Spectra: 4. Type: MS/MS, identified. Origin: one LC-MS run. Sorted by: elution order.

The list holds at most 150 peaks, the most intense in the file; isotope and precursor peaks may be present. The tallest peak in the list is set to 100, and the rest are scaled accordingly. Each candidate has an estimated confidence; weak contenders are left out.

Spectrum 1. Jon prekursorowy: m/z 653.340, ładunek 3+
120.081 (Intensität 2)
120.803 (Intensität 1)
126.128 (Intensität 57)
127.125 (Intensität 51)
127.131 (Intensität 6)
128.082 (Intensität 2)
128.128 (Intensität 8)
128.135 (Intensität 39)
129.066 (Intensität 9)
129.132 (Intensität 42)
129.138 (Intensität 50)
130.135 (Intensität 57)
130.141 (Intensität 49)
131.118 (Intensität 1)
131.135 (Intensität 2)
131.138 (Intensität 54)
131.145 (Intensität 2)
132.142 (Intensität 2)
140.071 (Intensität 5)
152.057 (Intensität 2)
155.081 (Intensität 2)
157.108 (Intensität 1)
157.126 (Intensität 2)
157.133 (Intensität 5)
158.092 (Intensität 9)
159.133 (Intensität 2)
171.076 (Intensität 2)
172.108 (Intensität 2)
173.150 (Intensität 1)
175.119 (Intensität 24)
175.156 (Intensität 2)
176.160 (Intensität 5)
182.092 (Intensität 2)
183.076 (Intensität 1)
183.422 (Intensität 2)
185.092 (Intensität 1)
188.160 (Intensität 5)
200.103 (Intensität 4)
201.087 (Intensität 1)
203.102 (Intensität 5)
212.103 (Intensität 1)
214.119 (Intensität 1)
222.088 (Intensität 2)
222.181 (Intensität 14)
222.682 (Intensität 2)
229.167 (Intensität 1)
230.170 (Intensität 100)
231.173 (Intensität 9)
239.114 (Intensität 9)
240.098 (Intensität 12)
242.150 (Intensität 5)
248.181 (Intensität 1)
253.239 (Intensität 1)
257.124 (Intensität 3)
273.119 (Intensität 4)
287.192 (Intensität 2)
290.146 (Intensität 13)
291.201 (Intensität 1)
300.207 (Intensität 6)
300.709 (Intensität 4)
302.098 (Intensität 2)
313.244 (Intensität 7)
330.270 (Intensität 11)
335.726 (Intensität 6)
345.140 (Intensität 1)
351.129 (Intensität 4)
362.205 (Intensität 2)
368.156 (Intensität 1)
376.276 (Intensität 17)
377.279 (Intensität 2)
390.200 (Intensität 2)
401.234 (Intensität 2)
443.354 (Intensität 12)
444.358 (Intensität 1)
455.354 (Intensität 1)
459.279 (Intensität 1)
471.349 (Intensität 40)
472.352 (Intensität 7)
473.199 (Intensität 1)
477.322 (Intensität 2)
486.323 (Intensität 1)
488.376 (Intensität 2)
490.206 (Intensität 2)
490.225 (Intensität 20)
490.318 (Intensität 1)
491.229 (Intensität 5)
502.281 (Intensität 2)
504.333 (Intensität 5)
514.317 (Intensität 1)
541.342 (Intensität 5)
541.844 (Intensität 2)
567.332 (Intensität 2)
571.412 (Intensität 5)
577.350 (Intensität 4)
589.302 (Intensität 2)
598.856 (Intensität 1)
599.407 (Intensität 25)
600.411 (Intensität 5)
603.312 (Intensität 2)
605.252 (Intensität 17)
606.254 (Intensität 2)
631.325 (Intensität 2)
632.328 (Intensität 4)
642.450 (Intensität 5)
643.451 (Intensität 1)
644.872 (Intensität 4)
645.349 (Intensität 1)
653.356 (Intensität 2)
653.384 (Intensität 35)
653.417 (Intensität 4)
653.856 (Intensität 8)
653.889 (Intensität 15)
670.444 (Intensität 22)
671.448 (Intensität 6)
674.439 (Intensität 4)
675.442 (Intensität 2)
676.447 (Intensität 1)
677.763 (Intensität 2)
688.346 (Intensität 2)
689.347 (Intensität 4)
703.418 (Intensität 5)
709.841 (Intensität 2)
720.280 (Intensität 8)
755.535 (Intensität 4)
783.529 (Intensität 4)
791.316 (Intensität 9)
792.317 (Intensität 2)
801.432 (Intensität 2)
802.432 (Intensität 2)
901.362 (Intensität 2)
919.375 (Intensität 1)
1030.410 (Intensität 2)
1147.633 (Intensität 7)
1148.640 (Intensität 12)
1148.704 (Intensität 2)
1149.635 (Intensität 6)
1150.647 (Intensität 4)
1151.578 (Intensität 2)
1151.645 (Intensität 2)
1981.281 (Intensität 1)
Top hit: K(+229.16)IQALQQQADDAEDR 95%
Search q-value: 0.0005 | Measured neutral mass: 1956.998 Da
Fragment matches: 126.13 = tag reporter, 127.13 = tag reporter, 127.13 = tag reporter, 128.13 = tag reporter, 128.14 = tag reporter, 129.13 = tag reporter, 129.14 = tag reporter, 130.14 = tag reporter, 130.14 = tag reporter, 131.14 = tag reporter, 131.14 = tag reporter, 131.15 = tag reporter, 132.14 = tag reporter M+1, 157.11 = y1-H2O, 158.09 = y1-NH3, 172.11 = internal QA-CO, 175.12 = y1, 183.08 = internal AE-H2O, 200.10 = internal QA, 201.09 = internal AE, 230.17 = intact tag, 231.17 = intact tag M+1, 242.15 = internal IQ, 257.12 = internal QQ, 273.12 = y2-NH3, 290.15 = y2, 291.20 = b3-H2O 2+, 300.21 = b3 2+, 300.71 = b3 2+ M+1, 302.10 = internal ADD, 330.27 = a1, 335.73 = b4 2+, 443.35 = a2, 444.36 = a2 M+1, 471.35 = b2, 472.35 = b2 M+1, 473.20 = y4-NH3, 490.23 = y4, 491.23 = y4 M+1, 571.41 = a3, 599.41 = b3, 600.41 = b3 M+1, 605.25 = y5, 606.25 = y5 M+1, 642.45 = a4, 643.45 = a4 M+1, 670.44 = b4, 671.45 = b4 M+1, 720.28 = y6, 755.54 = a5, 783.53 = b5, 791.32 = y7, 792.32 = y7 M+1, 901.36 = y8-H2O, 919.38 = y8, 1030.41 = y9-NH3

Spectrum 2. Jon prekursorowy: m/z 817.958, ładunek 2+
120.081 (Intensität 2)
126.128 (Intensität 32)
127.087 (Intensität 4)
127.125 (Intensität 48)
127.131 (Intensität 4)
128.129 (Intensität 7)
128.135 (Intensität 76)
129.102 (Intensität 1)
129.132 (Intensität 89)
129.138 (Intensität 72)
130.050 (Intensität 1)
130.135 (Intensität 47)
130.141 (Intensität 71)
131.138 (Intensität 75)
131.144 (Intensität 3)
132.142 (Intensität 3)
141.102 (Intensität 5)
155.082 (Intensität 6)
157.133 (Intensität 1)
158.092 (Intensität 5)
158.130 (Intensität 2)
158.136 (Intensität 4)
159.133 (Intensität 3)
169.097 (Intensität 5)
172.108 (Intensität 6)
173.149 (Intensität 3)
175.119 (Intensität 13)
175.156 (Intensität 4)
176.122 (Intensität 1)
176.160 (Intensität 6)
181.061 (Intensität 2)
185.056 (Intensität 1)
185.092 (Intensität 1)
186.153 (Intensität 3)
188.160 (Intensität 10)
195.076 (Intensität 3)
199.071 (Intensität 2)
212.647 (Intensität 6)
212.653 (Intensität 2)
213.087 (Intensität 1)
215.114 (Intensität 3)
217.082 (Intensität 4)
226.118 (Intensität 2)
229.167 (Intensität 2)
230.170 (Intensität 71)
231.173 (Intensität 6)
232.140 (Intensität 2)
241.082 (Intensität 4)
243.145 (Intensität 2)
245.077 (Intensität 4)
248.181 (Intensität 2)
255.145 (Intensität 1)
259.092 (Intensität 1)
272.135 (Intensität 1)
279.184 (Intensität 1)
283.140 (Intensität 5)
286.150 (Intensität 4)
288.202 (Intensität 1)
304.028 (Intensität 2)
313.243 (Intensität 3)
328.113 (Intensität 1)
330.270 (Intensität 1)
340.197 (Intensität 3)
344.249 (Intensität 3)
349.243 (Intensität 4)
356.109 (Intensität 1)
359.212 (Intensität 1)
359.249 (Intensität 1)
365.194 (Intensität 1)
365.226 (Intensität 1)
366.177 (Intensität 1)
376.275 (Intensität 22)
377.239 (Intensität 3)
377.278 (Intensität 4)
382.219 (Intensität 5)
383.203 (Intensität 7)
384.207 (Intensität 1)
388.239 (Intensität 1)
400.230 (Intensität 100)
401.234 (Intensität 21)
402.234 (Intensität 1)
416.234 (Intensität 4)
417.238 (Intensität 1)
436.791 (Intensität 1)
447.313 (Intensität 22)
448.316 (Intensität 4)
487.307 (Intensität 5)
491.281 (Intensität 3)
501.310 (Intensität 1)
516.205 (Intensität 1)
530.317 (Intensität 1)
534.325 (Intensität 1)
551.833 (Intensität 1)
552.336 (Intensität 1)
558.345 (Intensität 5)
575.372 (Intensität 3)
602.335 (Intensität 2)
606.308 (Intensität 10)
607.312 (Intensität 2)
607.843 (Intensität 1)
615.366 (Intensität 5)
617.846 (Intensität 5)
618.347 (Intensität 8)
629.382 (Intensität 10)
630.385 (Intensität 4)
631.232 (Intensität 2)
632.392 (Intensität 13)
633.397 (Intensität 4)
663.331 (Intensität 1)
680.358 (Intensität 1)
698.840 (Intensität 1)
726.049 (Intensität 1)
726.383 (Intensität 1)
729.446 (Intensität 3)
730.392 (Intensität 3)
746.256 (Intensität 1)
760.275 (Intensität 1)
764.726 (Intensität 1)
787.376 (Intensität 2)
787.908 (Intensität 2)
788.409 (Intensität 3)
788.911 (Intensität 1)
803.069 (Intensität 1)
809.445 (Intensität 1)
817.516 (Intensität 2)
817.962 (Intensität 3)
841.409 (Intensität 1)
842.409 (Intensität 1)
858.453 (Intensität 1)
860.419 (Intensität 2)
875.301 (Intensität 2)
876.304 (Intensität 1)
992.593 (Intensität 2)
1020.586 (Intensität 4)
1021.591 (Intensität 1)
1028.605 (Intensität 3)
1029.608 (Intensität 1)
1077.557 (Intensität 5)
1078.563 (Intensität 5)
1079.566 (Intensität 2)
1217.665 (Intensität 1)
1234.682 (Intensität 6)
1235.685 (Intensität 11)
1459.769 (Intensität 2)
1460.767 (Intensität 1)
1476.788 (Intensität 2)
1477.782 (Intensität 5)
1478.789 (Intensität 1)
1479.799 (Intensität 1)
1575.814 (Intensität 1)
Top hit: (+229.16)-FNDGK(+229.16)VDPAGR with an M+1 precursor 99%
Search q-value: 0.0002 | Measured neutral mass: 1633.901 Da (M+1 peak)
Fragment matches: 120.08 = immonium F, 126.13 = tag reporter, 127.13 = tag reporter, 127.13 = tag reporter, 128.13 = tag reporter, 128.14 = tag reporter, 129.13 = tag reporter, 129.14 = tag reporter, 130.14 = tag reporter, 130.14 = tag reporter, 131.14 = tag reporter, 131.14 = tag reporter, 132.14 = tag reporter M+1, 158.09 = y1-NH3, 175.12 = y1, 176.12 = y1 M+1, 215.11 = y2-NH3, 226.12 = internal PAG, 230.17 = intact tag, 231.17 = intact tag M+1, 232.14 = y2, 286.15 = y3-NH3, 349.24 = a1, 377.24 = b1, 382.22 = y4-H2O, 383.20 = y4-NH3, 384.21 = y4-NH3 M+1, 400.23 = y4, 401.23 = y4 M+1, 402.23 = y4 M+2, 491.28 = b2, 530.32 = internal DGK(+229.16), 606.31 = b3, 607.31 = b3 M+1, 617.85 = b7 2+, 618.35 = b7 2+ M+1, 629.38 = internal DGK(+229.16)V, 630.39 = internal DGK(+229.16)V M+1, 663.33 = b4, 992.59 = a5, 1020.59 = b5, 1021.59 = b5 M+1, 1028.61 = y8, 1029.61 = y8 M+1, 1217.67 = b7-NH3, 1234.68 = b7, 1235.69 = b7 M+1

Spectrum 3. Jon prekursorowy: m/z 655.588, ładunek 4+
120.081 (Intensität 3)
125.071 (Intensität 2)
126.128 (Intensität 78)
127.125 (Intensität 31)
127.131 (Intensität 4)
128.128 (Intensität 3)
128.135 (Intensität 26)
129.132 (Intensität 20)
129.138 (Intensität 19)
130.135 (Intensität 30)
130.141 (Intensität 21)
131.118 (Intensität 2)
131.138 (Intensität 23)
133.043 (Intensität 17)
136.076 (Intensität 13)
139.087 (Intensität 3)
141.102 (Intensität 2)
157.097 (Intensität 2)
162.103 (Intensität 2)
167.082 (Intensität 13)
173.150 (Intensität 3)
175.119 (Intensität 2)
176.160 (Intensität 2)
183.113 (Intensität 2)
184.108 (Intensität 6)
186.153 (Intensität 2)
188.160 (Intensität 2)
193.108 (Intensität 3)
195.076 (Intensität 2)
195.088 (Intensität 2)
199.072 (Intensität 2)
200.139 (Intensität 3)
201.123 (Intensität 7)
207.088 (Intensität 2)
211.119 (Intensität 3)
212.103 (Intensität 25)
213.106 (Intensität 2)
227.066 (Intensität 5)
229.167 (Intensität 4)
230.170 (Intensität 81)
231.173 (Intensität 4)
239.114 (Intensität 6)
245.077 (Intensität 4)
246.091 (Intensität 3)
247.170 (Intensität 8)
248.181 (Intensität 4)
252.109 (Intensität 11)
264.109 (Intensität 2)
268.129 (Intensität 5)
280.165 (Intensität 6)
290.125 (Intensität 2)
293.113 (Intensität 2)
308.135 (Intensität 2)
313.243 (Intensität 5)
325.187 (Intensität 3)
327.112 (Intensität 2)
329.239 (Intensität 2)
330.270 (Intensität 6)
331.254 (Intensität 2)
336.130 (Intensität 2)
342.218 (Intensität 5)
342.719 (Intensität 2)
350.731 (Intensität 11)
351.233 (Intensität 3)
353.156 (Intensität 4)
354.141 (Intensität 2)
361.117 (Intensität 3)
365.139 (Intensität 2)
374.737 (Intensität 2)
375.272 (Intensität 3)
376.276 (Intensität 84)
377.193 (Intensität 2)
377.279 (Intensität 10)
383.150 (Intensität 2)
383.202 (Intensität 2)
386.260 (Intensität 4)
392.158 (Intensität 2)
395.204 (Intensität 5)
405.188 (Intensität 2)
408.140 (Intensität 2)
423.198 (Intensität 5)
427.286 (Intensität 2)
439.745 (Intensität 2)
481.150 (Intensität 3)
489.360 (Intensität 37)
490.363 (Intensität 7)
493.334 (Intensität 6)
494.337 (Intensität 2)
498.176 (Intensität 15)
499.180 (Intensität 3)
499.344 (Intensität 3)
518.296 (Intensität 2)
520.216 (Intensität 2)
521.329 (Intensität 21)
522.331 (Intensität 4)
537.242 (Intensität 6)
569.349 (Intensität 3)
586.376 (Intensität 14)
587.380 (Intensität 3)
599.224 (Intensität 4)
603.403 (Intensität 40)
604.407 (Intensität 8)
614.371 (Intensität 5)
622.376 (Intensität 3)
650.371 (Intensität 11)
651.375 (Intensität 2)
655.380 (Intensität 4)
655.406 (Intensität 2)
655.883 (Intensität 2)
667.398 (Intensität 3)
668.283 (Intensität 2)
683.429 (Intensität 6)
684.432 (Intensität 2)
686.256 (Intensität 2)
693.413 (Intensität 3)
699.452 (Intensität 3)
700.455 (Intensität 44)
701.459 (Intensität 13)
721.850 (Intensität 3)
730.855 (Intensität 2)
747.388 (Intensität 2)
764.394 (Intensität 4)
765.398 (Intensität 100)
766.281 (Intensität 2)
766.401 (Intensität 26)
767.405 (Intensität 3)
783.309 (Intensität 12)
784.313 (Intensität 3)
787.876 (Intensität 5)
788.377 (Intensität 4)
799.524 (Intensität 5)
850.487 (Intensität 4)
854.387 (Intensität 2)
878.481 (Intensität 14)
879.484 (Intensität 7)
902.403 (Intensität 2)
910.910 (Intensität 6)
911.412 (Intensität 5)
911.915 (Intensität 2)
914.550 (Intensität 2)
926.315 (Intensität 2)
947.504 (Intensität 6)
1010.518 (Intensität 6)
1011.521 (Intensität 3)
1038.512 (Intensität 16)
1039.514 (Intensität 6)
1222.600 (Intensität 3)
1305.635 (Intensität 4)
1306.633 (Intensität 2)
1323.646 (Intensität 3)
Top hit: K(+229.16)YEDIC(+57.02)PSTHNMDVPNIK(+229.16) 85%; (+229.16)-KYEDIC(+57.02)PSTHNMDVPNIK(+229.16) 10%
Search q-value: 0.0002 | Measured neutral mass: 2618.323 Da
Fragment matches (best match): 126.13 = tag reporter, 127.13 = tag reporter, 127.13 = tag reporter, 128.13 = tag reporter, 128.14 = tag reporter, 129.13 = tag reporter, 129.14 = tag reporter, 130.14 = tag reporter, 130.14 = tag reporter, 131.14 = tag reporter, 133.04 = immonium C(cam), 136.08 = immonium Y, 184.11 = internal PN-CO, 211.12 = internal TH-CO, 212.10 = internal PN, 213.11 = internal PN M+1, 227.07 = internal ED-H2O, 230.17 = intact tag, 231.17 = intact tag M+1, 239.11 = internal TH, 245.08 = internal ED, 246.09 = internal NM, 252.11 = internal HN, 293.11 = internal YE, 325.19 = internal PNI, 330.27 = a1, 342.22 = y4-NH3 2+, 342.72 = y4-NH3 2+ M+1, 350.73 = y4 2+, 351.23 = y4 2+ M+1, 353.16 = internal THN, 361.12 = internal NMD, 376.28 = y1, 377.28 = y1 M+1, 383.15 = internal HNM, 383.20 = b4 2+, 408.14 = internal YED, 423.20 = internal PSTH, 439.75 = b5 2+, 489.36 = y2, 490.36 = y2 M+1, 493.33 = a2, 494.34 = a2 M+1, 498.18 = internal HNMD, 499.18 = internal HNMD M+1, 521.33 = b2, 522.33 = b2 M+1, 537.24 = internal PSTHN, 586.38 = y3-NH3, 587.38 = y3-NH3 M+1, 603.40 = y3, 604.41 = y3 M+1, 622.38 = a3, 650.37 = b3, 651.38 = b3 M+1, 668.28 = internal PSTHNM, 683.43 = y4-NH3, 684.43 = y4-NH3 M+1, 700.46 = y4, 701.46 = y4 M+1, 721.85 = b10-H2O 2+, 730.86 = b10 2+, 747.39 = b4-H2O, 765.40 = b4, 766.40 = b4 M+1, 767.41 = b4 M+2, 787.88 = b11 2+, 788.38 = b11 2+ M+1, 799.52 = y5, 850.49 = a5, 878.48 = b5, 879.48 = b5 M+1, 902.40 = b13-NH3 2+, 910.91 = b13 2+, 911.41 = b13 2+ M+1, 911.92 = b13 2+ M+2, 914.55 = y6, 1010.52 = a6, 1011.52 = a6 M+1, 1038.51 = b6, 1039.51 = b6 M+1, 1222.60 = b8, 1305.64 = b9-H2O, 1306.63 = b9-H2O M+1, 1323.65 = b9

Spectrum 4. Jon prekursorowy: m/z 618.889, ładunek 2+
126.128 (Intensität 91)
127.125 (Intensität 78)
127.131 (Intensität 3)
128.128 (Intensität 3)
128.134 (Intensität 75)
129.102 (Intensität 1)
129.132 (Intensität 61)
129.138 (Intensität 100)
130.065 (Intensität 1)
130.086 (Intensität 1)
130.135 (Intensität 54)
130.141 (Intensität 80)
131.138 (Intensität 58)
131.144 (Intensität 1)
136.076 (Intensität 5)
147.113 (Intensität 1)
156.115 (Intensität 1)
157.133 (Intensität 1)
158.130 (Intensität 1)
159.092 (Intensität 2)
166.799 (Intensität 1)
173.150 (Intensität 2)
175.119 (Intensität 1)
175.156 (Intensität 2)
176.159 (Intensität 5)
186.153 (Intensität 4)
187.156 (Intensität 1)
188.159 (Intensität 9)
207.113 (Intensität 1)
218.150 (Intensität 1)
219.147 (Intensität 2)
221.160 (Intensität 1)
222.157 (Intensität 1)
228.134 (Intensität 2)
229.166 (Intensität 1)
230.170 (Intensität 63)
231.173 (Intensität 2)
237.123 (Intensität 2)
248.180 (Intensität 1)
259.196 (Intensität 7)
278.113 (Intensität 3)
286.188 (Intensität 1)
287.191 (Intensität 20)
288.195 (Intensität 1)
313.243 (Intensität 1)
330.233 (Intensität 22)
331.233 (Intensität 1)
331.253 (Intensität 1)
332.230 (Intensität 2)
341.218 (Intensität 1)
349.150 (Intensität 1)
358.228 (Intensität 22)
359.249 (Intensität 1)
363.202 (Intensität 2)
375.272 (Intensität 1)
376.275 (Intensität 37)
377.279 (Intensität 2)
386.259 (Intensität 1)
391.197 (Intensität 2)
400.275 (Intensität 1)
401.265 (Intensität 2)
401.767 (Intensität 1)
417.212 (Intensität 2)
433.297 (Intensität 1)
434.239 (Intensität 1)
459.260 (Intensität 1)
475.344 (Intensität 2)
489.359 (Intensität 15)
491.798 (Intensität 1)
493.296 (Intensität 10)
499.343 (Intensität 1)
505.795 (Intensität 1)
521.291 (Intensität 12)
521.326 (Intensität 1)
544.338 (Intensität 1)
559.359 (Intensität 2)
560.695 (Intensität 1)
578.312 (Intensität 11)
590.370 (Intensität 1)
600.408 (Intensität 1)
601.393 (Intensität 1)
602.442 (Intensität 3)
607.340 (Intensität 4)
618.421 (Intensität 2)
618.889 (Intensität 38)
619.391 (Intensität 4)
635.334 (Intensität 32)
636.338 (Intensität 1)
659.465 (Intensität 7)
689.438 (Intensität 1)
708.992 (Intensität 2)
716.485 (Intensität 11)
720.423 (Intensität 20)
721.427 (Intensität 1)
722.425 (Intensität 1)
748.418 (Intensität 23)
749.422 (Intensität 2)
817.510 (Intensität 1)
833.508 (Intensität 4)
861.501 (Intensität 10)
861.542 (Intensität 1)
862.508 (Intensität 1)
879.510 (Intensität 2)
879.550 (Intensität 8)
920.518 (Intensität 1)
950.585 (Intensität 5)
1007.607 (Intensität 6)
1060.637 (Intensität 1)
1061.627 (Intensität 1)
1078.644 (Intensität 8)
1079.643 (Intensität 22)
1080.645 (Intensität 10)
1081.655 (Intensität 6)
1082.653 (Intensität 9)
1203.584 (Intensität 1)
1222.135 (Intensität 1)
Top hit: (+229.16)-GAYGGLLK(+229.16) 99%
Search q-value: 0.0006 | Measured neutral mass: 1235.763 Da
Fragment matches: 126.13 = tag reporter, 127.13 = tag reporter, 127.13 = tag reporter, 128.13 = tag reporter, 128.13 = tag reporter, 129.13 = tag reporter, 129.14 = tag reporter, 130.14 = tag reporter, 130.14 = tag reporter, 131.14 = tag reporter, 131.14 = tag reporter, 136.08 = immonium Y, 228.13 = internal GGL, 230.17 = intact tag, 231.17 = intact tag M+1, 259.20 = a1, 278.11 = internal YGG, 287.19 = b1, 288.20 = b1 M+1, 330.23 = y4 2+, 341.22 = internal GGLL, 349.15 = internal AYGG, 358.23 = b2, 359.25 = y1-NH3, 376.28 = y1, 377.28 = y1 M+1, 391.20 = internal YGGL, 489.36 = y2, 493.30 = a3, 521.29 = b3, 578.31 = b4, 602.44 = y3, 607.34 = a5, 618.89 = precursor 2+, 619.39 = precursor 2+ M+1, 635.33 = b5, 636.34 = b5 M+1, 659.47 = y4, 716.49 = y5, 720.42 = a6, 721.43 = a6 M+1, 748.42 = b6, 749.42 = b6 M+1, 833.51 = a7, 861.50 = b7, 862.51 = b7 M+1, 879.55 = y6, 950.59 = y7

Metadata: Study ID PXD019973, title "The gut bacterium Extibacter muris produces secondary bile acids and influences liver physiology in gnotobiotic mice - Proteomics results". Sampled organism(s): Mus musculus. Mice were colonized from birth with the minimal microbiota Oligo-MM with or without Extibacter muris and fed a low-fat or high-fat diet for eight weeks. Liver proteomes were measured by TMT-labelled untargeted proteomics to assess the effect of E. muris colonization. Sample details: material: liver. The protein sample was treated with trypsin for digestion. The data come from Q Exactive HF.